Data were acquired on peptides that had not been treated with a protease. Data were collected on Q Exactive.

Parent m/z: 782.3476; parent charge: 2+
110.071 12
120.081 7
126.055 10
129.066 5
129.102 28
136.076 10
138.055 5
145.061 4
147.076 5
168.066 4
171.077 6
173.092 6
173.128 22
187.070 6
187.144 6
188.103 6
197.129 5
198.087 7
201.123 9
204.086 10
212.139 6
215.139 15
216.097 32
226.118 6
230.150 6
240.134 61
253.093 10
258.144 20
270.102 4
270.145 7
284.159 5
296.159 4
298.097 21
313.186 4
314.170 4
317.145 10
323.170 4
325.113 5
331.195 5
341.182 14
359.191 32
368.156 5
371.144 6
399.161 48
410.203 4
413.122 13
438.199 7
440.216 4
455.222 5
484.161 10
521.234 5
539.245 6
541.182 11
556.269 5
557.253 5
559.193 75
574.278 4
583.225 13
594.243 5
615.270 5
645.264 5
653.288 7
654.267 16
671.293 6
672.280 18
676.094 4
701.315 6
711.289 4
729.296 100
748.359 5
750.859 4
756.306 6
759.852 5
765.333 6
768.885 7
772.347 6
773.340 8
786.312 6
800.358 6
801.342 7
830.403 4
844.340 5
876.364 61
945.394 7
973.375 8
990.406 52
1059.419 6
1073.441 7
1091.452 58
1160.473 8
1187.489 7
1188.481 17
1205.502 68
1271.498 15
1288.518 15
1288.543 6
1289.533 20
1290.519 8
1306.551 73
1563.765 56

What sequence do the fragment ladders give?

Since the precursor at m/z 782.3476 has charge 2+, its neutral mass is 1562.681 Da.

y ladder, starting at 19.018 for water plus a proton, read from the C-terminus:
y? 147.076: +128.058 = a gap consistent with Q, or A + G
y? 399.161: +252.085 = a gap consistent with D + H
y? 559.193: +160.032 = C(+57.02)
y? 672.280: +113.087 = L/I
y? 729.296: +57.016 = G
y? 876.364: +147.068 = F
y? 990.406: +114.042 = N
y? 1091.452: +101.046 = T
y? 1205.502: +114.050 = N
y? 1306.551: +101.049 = T
Difference between MH+ and the last y ion: 257.14 = a gap consistent with E + K, or R + T

Take a proton (1.007) as the start and read the b series from the N-terminus:
b2 145.061: +144.054 = a gap consistent with G + S
b3 258.144: +113.083 = L/I
b4 359.191: +101.047 = T
b6 574.278: +215.087 = a gap consistent with N + T, or Q + S

That gives <gap 144.054>LTNTNFGLC[Carbamidomethyl]<gap 252.085><gap 128.058>; these steps do not settle the rest. L = Leu or Ile.

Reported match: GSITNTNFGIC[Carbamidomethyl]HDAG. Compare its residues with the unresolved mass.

Gap 144.054 -> GS (144.053)
Gap 252.085 -> HD (252.086)
Gap 128.058 -> AG (128.059)
Peptide mass: 1562.678 Da (calculated).

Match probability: 99%
What each peak is:
  147.076 y2
  399.161 y4
  559.193 y5
  672.280 y6
  729.296 y7
  876.364 y8
  990.406 y9
  1091.452 y10
  1205.502 y11
  1306.551 y12
  145.061 b2
  258.144 b3
  359.191 b4
  574.278 b6
  129.066 y2-H2O
  541.182 y5-H2O
  654.267 y6-H2O
  711.289 y7-H2O
  973.375 y9-NH3
  1073.441 y10-H2O
  1187.489 y11-H2O
  1188.481 y11-NH3
  594.243 y11-H2O++
  1288.543 y12-H2O
  1289.533 y12-NH3
  645.264 y12-NH3++
  701.315 y13-H2O++
  240.134 b3-H2O
  341.182 b4-H2O
  455.222 b5-H2O
  556.269 b6-H2O
  557.253 b6-NH3
  671.293 b7-NH3
  230.150 a3
  331.195 a4
  773.340 p-H2O++
  173.128 int(SI-CO)
  187.070 int(DA)
  187.144 int(IT-CO)
  188.103 int(TN-CO)
  197.129 int(IT-H2O)
  198.087 int(TN-H2O)
  201.123 int(SI)
  215.139 int(IT)
  216.097 int(TN)
  253.093 int(HD)
  270.102 int(C[Carbamidomethyl]H-CO)
  298.097 int(C[Carbamidomethyl]H)
  317.145 int(TNT)
  413.122 int(C[Carbamidomethyl]HD)
  484.161 int(C[Carbamidomethyl]HDA)
  110.071 imm. H
  120.081 imm. F